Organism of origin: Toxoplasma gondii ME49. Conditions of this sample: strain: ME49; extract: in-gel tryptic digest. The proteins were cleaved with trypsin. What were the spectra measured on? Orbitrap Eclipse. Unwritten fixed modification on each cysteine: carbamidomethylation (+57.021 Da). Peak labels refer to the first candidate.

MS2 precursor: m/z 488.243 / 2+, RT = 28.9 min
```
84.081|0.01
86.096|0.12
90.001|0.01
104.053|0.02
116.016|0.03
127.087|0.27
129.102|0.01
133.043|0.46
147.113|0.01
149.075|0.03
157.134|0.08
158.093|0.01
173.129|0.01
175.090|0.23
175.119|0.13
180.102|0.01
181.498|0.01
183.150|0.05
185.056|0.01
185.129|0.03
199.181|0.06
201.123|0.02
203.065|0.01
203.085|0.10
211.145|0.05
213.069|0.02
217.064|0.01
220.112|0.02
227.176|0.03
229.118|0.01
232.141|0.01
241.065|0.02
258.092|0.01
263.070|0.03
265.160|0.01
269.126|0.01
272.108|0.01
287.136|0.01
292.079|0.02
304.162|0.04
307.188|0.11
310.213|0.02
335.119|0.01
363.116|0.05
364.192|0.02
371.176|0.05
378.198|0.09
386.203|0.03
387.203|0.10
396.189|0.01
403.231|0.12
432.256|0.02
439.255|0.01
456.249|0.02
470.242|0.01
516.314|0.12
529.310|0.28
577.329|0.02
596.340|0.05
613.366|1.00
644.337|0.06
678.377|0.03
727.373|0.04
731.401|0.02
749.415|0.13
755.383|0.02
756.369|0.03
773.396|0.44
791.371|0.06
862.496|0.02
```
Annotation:
86.096 → immonium L/I
104.053 → immonium M
133.043 → immonium C(cam)
158.093 → y1-NH3
175.090 → a2
175.119 → y1
183.150 → internal PI-CO
201.123 → internal VE-CO
203.085 → b2
211.145 → internal PI
229.118 → internal VE
258.092 → internal CP
287.136 → y2-NH3
292.079 → internal MC
304.162 → y2
307.188 → y5^2
310.213 → internal PIV
335.119 → a3
363.116 → b3
371.176 → internal CPI
378.198 → y6-H2O^2
386.203 → y3-NH3
387.203 → y6^2
403.231 → y3
439.255 → internal PIVE
470.242 → internal CPIV
516.314 → y4
596.340 → y5-NH3
613.366 → y5
755.383 → y6-H2O
756.369 → y6-NH3
773.396 → y6
Sequence: AMCPIVER
Chance of being right: 99%
Competing matches: none close
Modifications: only the fixed ones
Formula: C40H70N12O12S2
Bonds covered: 6 of 7
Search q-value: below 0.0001
Protein match: Ribosomal protein RPS5 (RPS5, A0A125YNF9)
Position in protein: 52-59
Organism: Toxoplasma gondii
Neutral mass: 974.471 Da
Order taken from the database: A1-M2
Probably mixed in: ALM[Oxidation]DPSLGR, 2+, precursor 488.25. Ions: b2 185.129, y2 232.141, y4 432.256, y5 529.310, y6 644.337, y7 791.371